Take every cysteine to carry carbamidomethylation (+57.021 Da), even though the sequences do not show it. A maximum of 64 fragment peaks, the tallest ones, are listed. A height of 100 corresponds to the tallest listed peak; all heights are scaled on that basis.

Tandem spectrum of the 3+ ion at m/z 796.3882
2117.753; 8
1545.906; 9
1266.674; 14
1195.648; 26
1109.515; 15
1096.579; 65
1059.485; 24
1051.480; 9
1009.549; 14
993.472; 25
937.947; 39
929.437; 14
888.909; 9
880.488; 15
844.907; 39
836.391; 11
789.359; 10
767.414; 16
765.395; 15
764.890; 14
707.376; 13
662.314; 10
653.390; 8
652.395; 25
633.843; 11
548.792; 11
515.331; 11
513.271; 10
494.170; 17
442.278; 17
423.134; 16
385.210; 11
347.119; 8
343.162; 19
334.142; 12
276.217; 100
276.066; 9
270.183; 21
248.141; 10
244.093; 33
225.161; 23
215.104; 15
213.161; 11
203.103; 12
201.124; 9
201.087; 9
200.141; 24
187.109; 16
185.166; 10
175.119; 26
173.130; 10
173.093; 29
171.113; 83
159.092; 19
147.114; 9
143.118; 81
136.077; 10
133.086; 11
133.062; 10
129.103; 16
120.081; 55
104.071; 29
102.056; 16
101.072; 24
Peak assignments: b2 at 171.113, a2 at 143.118, y9 at 1096.579, imm(F) at 120.081, y14++ at 844.907, y15++ at 937.947, DQ internal at 244.093, y10 at 1195.648, y1 at 175.119, y16-NH3++ at 993.472, y5 at 652.395, imm(Q) at 101.072, y17++ at 1059.485, b3 at 270.183, VDQ internal at 343.162, imm(W) at 159.092, CDFA internal at 494.170, y6 at 767.414, VS internal at 187.109, CDF internal at 423.134, imm(E) at 102.056, VD internal at 215.104, y13++ M+1 at 765.395, y7 at 880.488, y15-NH3++ at 929.437, y11 at 1266.674, y8 at 1009.549, y13++ at 764.890, y12++ at 707.376, DFA internal at 334.142, b4 at 385.210, y4 at 515.331, y9++ at 548.792, LV internal at 213.161, y11++ at 633.843, y14-NH3++ at 836.391, LV-CO internal at 185.166, b5 at 513.271, CD internal at 276.066, WC internal at 347.119
Rank 1: GLVDQWCDFAVSELDHNLLR
Est. probability: 99%
Modifications: only the fixed ones; Molecular formula: C105H159N29O33S; Cleavages seen: 16 of 19

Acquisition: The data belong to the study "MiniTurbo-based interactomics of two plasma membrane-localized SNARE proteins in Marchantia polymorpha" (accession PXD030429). Sample source (organism): Marchantia polymorpha. Peptides were generated by digestion with trypsin. Fragmentation was carried out by HCD, with Q Exactive as the instrument.